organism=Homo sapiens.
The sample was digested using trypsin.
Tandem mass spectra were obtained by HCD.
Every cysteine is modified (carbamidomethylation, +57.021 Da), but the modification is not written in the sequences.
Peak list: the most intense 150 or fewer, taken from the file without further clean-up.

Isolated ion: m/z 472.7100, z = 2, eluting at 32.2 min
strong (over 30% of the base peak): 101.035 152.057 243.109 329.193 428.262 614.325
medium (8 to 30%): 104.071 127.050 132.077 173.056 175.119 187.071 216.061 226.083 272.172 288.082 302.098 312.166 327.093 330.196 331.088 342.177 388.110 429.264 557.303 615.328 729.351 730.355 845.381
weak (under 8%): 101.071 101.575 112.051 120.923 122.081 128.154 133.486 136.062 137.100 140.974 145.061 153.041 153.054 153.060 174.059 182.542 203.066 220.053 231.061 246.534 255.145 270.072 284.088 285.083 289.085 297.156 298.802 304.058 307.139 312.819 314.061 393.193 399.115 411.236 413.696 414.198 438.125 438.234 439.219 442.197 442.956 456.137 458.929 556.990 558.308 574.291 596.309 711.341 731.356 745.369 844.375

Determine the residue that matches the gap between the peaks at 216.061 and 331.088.
The observed gap, 115.027, agrees with the residue mass of aspartate (D), 115.027.

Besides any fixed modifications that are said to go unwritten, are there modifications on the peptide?
Yes. Present: carbamylation on the N-terminus.

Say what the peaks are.
175.119 [y1+], 272.172 [y2+], 329.193 [y3+], 428.262 [y4+], 557.303 [y5+], 614.325 [y6+], 729.351 [y7+], 844.375 [y8+], 101.035 [b1+], 216.061 [b2+], 331.088 [b3+], 388.110 [b4+], 255.145 [y2-NH3+], 312.166 [y3-NH3+], 411.236 [y4-NH3+], 596.309 [y6-H2O+], 711.341 [y7-H2O+], 145.061 [DG-CO internal], 173.056 [DG internal], 187.071 [GE internal], 203.066 [DD-CO internal], 231.061 [DD internal], 284.088 [DGE-H2O internal], 288.082 [DDG internal], 302.098 [DGE internal], 174.059 [DG internal M+1], 289.085 [DDG internal M+1], 330.196 [y3+ M+1], 429.264 [y4+ M+1], 558.308 [y5+ M+1], 615.328 [y6+ M+1], 730.355 [y7+ M+1], 731.356 [y7+ M+2], 845.381 [y8+ M+1]

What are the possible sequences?
(+43.01)-GDDGEVGPR
Reliability: 0.99

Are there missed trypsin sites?
No, none.